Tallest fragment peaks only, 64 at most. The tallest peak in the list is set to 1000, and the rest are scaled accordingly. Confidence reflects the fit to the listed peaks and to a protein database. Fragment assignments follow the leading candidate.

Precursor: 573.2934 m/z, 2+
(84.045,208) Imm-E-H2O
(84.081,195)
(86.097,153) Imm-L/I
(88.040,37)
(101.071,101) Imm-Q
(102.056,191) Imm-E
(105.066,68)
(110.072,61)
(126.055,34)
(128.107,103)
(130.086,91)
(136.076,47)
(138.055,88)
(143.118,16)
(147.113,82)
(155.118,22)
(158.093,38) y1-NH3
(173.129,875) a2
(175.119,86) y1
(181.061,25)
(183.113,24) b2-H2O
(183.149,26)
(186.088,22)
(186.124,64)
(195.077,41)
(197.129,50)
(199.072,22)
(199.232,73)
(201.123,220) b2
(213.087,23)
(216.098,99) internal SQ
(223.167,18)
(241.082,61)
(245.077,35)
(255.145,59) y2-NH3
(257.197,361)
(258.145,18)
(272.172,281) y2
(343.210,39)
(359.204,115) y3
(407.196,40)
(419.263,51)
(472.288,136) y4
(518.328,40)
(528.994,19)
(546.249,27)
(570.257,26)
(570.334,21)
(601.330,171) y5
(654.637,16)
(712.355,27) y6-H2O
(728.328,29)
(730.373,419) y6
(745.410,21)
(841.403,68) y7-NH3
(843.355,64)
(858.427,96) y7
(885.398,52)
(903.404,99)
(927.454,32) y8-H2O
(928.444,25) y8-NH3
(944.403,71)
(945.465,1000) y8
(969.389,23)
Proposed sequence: TVSQEELSPR, firm
PTMs: none | Formula: C47H80N14O19 | Calculated monoisotopic mass: 1144.5724 Da | Cleavages seen: 8 of 9 | Residues whose order the peaks leave open: T1-V2
Looks chimeric with: VTTDSAYMEK (2+, m/z 572.76): y1 147.11, y3 407.20, y4 570.26, y6 728.33, y7 843.36, y8 944.40

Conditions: Species: Schistosoma mansoni. Sample details: material: esophageal fragment; time: adult, 45 days after mouse infection. The peptides result from digestion with trypsin.